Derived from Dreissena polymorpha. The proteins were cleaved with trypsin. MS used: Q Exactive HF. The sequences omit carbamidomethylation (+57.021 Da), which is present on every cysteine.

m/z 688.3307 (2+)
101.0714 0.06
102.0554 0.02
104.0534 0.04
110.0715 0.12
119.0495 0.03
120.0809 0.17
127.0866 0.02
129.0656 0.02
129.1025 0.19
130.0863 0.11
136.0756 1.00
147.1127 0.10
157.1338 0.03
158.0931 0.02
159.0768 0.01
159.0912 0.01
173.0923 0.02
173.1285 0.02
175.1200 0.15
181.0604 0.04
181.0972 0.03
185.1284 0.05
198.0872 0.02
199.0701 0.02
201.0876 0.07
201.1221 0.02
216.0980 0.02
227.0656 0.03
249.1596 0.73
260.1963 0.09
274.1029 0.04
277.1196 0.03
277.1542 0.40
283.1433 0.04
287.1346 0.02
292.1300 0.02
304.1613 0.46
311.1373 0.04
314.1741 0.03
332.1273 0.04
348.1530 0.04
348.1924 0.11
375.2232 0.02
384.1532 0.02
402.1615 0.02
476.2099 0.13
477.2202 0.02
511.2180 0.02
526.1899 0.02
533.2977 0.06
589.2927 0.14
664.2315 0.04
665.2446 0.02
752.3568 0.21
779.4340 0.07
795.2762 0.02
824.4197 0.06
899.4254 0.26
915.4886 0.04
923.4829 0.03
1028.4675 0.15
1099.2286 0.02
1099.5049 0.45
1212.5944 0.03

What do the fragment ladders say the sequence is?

Neutral mass 1374.647 Da (precursor m/z 688.3307, 2+).

y ions: C-terminus first, starting mass water plus a proton (19.018):
y1 175.1200: +156.1022 = R
y2 304.1613: +129.0413 = E
y4 476.2099: +172.0486 = perhaps D + G (order unknown)
y5 589.2927: +113.0828 = L/I
y6 752.3568: +163.0641 = Y
y7 899.4254: +147.0686 = F
y8 1028.4675: +129.0421 = E
y9 1099.5049: +71.0374 = A
y10 1212.5944: +113.0895 = L/I
Whole peptide (MH+) minus the last y ion: 163.06 = Y

b series | from N-terminus | start H+ (1.007):
b2 277.1542: +276.1469 = perhaps L/I + Y (order unknown)
b3 348.1924: +71.0382 = A

The steps fix YLAEFYL[172.0486]ER, where a mass stands for residues that they leave open. I and L are not distinguished.

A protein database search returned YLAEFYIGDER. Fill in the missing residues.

172.0486 = GD (calculated 172.048)
Peptide mass: 1374.646 Da (calculated).

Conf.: 99%
Explained peaks: immonium Y = 136.0756; a2 = 249.1596; y2 = 304.1613; y9 = 1099.5049; b2 = 277.1542; y7 = 899.4254; y6 = 752.3568; immonium F = 120.0809; y8 = 1028.4675; y1 = 175.1200; y5 = 589.2927; y4 = 476.2099; b3 = 348.1924; internal AE = 201.0876; internal LA = 185.1284; internal AEF = 348.1530; internal FY = 311.1373; internal FY-CO = 283.1433; y10 = 1212.5944; internal LA-CO = 157.1338; internal EF = 277.1196; y1-NH3 = 158.0931; internal AE-CO = 173.0923; immonium E = 102.0554; y2-NH3 = 287.1346; internal AEFY = 511.2180; y3-NH3 = 402.1615